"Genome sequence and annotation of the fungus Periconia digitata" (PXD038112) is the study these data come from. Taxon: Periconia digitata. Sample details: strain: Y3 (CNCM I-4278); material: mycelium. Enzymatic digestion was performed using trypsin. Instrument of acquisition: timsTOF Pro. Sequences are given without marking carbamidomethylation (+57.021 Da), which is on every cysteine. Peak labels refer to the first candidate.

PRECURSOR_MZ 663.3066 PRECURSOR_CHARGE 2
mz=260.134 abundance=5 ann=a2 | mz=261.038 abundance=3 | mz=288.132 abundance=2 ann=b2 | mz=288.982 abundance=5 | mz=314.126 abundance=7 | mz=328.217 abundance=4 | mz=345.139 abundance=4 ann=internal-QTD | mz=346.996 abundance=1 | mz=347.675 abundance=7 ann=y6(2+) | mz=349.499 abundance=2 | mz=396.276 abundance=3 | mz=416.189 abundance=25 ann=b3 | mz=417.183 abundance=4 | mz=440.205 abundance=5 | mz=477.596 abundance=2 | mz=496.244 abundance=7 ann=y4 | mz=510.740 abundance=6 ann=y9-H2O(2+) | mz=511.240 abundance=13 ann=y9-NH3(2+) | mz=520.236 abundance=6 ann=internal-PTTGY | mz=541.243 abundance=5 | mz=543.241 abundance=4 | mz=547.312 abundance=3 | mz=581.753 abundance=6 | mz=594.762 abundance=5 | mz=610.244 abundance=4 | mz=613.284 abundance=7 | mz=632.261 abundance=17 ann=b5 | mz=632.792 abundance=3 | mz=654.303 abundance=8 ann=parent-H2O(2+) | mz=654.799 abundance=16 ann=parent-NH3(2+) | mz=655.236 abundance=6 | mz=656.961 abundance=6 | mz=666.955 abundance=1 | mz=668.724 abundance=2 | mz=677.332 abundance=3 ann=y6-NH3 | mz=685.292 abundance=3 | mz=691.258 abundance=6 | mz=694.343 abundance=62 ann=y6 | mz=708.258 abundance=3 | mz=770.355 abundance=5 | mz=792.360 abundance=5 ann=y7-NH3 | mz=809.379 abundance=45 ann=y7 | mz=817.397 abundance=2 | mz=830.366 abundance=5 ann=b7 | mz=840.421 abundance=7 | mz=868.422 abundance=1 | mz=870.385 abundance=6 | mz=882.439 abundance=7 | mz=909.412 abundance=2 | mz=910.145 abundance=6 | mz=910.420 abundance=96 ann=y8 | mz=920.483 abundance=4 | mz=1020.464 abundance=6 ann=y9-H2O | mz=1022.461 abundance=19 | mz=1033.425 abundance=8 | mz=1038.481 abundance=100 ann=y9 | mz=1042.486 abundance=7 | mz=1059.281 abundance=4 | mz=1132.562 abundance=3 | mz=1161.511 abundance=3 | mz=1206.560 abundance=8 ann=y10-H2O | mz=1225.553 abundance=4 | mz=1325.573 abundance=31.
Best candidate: TWQTDPTTGYR (confident)
Elemental formula: C58H84N16O20; Monoisotopic mass: 1324.6048 Da; Precursor mass error: -4.6 ppm; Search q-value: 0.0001; From protein: Uncharacterized protein (PDIGIT_LOCUS940, A0A9W4U2Q4); Location: 97-107; Measured neutral mass: 1324.599 Da; Residues the ladder does not order: T1-W2, P6-T7, T8-R11